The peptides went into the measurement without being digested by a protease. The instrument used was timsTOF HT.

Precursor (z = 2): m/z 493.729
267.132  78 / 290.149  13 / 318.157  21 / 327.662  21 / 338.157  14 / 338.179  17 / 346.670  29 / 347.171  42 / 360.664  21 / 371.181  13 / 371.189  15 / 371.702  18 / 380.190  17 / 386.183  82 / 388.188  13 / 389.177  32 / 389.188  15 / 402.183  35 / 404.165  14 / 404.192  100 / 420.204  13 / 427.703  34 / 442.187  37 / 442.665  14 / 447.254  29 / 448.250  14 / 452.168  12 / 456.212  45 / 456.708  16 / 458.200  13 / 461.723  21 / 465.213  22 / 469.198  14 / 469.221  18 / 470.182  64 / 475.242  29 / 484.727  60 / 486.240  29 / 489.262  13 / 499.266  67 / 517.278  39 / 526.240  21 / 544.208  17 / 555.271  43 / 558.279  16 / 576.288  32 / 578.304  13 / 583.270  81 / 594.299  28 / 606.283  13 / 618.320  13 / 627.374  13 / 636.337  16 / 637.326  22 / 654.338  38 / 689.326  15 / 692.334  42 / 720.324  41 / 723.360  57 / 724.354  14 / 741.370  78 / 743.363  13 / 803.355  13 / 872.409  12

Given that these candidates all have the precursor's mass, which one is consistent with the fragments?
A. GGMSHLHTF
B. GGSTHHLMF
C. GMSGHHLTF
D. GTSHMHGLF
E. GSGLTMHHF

GGMSHLHTF, labeled A.

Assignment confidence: confident
Peak identities: 267.132 is y2 | 360.664 is b7^2 | 371.189 is y6^2 | 386.183 is y3-18 | 402.183 is b8-18^2 | 404.192 is y3 | 427.703 is y7-18^2 | 442.187 is a5 | 452.168 is b5-18 | 456.212 is y8-18^2 | 465.213 is y8^2 | 469.221 is int. MSHL | 470.182 is b5 | 475.242 is int. SHLH | 484.727 is precursor-18^2 | 499.266 is y4-18 | 517.278 is y4 | 555.271 is a6 | 583.270 is b6 | 636.337 is y5-18 | 654.338 is y5 | 692.334 is a7 | 720.324 is b7 | 723.360 is y6-18 | 741.370 is y6 | 803.355 is b8-18 | 872.409 is y7